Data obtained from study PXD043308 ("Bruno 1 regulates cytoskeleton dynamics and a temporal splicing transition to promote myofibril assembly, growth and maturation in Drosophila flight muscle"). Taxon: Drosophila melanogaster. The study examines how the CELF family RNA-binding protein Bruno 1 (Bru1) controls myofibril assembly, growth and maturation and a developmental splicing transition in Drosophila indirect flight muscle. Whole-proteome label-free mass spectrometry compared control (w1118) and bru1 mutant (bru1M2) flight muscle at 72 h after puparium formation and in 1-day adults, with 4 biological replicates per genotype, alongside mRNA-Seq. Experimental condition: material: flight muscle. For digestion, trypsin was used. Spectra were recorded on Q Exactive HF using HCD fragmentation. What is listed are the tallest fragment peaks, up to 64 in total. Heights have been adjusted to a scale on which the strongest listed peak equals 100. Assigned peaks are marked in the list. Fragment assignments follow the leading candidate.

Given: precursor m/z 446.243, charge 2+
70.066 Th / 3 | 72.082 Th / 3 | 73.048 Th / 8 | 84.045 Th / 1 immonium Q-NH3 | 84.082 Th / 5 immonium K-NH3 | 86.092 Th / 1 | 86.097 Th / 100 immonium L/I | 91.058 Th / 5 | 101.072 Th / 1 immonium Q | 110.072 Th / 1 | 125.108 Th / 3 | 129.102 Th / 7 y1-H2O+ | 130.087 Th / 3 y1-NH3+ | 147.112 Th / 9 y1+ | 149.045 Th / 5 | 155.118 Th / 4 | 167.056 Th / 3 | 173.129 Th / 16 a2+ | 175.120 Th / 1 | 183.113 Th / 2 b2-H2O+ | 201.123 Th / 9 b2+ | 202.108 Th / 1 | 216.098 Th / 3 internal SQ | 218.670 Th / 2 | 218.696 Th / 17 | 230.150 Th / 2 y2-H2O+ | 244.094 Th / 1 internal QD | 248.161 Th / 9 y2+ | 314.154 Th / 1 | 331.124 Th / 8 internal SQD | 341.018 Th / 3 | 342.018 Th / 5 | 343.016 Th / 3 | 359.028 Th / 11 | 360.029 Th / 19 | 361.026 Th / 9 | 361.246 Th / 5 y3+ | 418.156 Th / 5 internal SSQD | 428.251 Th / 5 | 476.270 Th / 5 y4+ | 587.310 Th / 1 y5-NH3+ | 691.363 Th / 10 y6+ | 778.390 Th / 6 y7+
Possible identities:
* LSSQDITK (confidence 0.99)
Modified residues: none; Formula: C37H66N10O15; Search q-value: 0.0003; Termini: one end was not made by the enzyme; Residues the ladder does not order: S3-Q4